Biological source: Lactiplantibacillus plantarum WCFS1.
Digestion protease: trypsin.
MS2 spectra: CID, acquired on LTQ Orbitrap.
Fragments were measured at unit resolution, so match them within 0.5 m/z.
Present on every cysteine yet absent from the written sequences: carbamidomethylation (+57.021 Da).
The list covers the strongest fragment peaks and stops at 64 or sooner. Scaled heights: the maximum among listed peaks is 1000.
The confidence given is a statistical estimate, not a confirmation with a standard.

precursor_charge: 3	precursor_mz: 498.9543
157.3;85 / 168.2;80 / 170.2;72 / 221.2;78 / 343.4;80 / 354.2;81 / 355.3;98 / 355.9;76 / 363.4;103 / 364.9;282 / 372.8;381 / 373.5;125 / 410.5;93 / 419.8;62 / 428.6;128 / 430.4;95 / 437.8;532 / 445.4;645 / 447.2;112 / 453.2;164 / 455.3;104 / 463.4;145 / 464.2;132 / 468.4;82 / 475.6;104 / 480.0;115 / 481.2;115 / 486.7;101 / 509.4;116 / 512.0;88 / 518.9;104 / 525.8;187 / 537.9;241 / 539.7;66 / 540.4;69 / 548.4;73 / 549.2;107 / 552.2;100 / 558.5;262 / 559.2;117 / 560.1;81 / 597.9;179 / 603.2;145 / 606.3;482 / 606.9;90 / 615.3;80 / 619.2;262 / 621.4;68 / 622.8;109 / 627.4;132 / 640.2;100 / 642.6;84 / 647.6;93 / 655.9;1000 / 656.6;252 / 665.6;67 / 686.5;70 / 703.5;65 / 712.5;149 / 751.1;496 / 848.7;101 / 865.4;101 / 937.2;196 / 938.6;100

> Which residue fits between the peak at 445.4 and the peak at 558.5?
The interval measures 113.1 and matches leucine or isoleucine (L/I), residue mass 113.1.

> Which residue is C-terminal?
Lysine, i.e. K.

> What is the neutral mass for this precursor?
In daltons, 1493.841, from (m/z − 1.00728) × 3.

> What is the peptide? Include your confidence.
AIVHNTDWLIKGK (prob. 0.99)

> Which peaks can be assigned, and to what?
372.8 is y6^2; 430.4 is y7^2; 437.8 is y11^3; 445.4 is y4; 481.2 is y8^2; 525.8 is b9^2; 537.9 is y9^2; 540.4 is y5-18; 558.5 is y5; 606.3 is y10^2; 655.9 is y11^2; 703.5 is y12-18^2; 712.5 is y12^2; 751.1 is b7; 937.2 is b8